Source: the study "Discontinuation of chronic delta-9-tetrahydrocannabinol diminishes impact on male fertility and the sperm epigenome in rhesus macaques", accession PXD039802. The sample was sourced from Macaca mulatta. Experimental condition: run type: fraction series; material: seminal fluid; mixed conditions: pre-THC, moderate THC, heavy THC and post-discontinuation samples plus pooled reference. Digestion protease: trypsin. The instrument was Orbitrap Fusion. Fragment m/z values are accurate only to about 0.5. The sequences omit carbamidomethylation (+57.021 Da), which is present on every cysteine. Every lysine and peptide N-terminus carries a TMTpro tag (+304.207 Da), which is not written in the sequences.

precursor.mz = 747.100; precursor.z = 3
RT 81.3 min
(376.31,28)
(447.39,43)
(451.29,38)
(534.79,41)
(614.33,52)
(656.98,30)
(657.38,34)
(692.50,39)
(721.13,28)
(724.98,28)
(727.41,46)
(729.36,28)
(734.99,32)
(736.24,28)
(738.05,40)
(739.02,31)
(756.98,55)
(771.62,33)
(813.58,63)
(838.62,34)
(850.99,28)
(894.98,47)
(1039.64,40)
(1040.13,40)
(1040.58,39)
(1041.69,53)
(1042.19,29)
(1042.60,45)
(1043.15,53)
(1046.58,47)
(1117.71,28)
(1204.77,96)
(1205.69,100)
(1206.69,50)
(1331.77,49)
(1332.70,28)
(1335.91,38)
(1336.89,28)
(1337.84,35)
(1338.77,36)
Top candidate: SEKDIMAEIYK (99%)
PTMs: only the fixed ones; Formula: C82[13C]21H170N16[15N]6O29S; Intensity explained: 26%; Bond coverage: 6 of 10; Cleavage: one end was not made by the enzyme; Order taken from the database: S1-D4, I5-M6
Matched peaks: {"y1": 451.29, "b4²⁺": 534.79, "y2": 614.33, "b6²⁺": 656.98, "b7²⁺": 692.50, "y3": 727.41, "b8²⁺": 756.98, "b9²⁺": 813.58, "y9-H2O²⁺": 850.99, "b10²⁺": 894.98}